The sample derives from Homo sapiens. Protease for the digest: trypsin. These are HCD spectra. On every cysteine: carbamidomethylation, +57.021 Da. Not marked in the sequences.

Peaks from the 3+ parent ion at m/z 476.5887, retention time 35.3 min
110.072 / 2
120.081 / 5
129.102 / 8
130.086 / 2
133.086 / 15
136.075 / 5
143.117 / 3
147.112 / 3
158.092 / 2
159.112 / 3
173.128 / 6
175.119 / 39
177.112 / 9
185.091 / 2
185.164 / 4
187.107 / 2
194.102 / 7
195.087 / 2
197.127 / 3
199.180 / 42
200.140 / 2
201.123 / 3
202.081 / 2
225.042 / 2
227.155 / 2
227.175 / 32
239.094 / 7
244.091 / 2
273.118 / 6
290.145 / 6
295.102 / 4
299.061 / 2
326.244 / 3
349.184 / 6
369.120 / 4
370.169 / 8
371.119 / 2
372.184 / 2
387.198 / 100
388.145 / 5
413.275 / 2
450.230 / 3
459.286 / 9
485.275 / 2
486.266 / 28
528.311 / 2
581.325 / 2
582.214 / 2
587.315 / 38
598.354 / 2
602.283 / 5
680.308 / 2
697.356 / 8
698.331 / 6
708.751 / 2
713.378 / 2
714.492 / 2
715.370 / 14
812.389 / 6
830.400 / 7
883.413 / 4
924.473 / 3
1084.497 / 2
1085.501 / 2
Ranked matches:
#1 LLVSNAN[Deamidated]QTVPDR [0.95]
Mods: deamidation on N7
Chemical formula: C60H102N18O22
Calculated mass: 1426.7416 Da
Precursor error: +1.9 ppm
Explained intensity: 75%
Protein's organism: Homo sapiens
Peak labels: 175.119 is y1, 290.145 is y2, 387.198 is y3, 194.102 is y3(2+), 486.266 is y4, 587.315 is y5, 715.370 is y6, 830.400 is y7, 227.175 is b2, 326.244 is b3, 413.275 is b4, 598.354 is b6, 713.378 is b7, 158.092 is y1-NH3, 273.118 is y2-NH3, 370.169 is y3-NH3, 697.356 is y6-H2O, 349.184 is y6-H2O(2+), 812.389 is y7-H2O, 1084.497 is y10-H2O, 581.325 is b6-NH3, 924.473 is b9-H2O, 199.180 is a2, 159.112 is internal VS-CO, 173.128 is internal TV-CO, 187.107 is internal VS, 197.127 is internal VP, 201.123 is internal TV, 202.081 is internal SN, 244.091 is internal N[Deamidated]Q, 388.145 is internal SNAN[Deamidated], 1085.501 is y10-H2O isotope